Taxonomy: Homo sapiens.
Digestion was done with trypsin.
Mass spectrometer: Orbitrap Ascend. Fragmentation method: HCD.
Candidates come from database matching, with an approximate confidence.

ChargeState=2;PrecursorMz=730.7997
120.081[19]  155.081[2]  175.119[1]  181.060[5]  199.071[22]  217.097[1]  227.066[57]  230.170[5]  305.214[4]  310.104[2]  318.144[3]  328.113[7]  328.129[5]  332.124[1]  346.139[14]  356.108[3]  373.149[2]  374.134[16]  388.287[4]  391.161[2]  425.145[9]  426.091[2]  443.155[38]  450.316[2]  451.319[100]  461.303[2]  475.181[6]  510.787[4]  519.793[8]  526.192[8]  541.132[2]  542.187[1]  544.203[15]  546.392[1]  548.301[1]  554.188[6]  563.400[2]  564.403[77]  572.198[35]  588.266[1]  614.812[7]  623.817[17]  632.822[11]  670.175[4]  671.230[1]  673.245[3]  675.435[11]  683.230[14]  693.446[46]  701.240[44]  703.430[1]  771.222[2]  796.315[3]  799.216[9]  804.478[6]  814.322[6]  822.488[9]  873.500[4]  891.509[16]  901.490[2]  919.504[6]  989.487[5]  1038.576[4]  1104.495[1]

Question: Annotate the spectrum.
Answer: 451.319 y1, 564.403 y2, 227.066 b2-H3PO4, 693.446 y3, 120.081 immonium F, 374.134 b3-H3PO4, 891.509 y5-H3PO4, 675.435 y3-H2O, 799.216 b6-H3PO4, 822.488 y4, 519.793 y6-H3PO4^2+, 804.478 y4-H2O, 989.487 y5, 1038.576 y6-H3PO4, 305.214 tag ion, 670.175 b5-H3PO4, 426.091 internal S[+79.9663]EE, 541.132 b4-H3PO4, 546.392 y2-H2O

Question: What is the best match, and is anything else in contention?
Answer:
1) [+42.0106]-S[+79.9663]DFS[+79.9663]EELK[+304.2071]	secure